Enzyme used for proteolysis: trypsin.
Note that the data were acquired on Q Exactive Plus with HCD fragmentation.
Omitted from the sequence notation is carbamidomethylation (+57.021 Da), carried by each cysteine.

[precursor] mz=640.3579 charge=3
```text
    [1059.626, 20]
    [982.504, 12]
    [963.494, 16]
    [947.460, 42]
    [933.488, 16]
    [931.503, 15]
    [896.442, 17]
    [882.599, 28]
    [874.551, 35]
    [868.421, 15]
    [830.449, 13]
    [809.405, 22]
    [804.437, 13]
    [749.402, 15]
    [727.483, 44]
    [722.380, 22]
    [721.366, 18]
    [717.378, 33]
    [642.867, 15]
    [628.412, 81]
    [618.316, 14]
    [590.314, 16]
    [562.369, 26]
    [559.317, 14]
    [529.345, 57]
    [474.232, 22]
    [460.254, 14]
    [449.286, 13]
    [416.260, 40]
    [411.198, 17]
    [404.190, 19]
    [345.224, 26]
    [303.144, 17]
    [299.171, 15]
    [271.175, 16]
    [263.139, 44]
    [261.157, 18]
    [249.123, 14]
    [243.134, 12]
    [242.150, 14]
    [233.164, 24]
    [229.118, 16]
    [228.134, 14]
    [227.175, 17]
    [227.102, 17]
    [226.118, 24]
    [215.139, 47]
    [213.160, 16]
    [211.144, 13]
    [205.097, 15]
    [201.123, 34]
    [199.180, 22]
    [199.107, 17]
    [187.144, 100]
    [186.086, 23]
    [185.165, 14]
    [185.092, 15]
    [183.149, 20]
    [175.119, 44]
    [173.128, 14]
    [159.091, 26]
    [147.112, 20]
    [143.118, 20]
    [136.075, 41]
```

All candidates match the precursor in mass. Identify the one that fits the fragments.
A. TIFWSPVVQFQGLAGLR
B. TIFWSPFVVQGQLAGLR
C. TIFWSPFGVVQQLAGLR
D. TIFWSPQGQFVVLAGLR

Which one? D, TIFWSPQGQFVVLAGLR. The b and y ions that match come to 6 for A, 6 for B, 6 for C and 10 for D.

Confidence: confident
Assignments:
* 159.091 = imm(W)
* 175.119 = y(1)
* 187.144 = a(2)
* 215.139 = b(2)
* 242.150 = LAG internal
* 271.175 = y(2)-NH3
* 345.224 = y(3)
* 411.198 = PQGQ internal
* 416.260 = y(4)
* 529.345 = y(5)
* 628.412 = y(6)
* 642.867 = y(12)^2
* 727.483 = y(7)
* 874.551 = y(8)
* 1059.626 = y(10)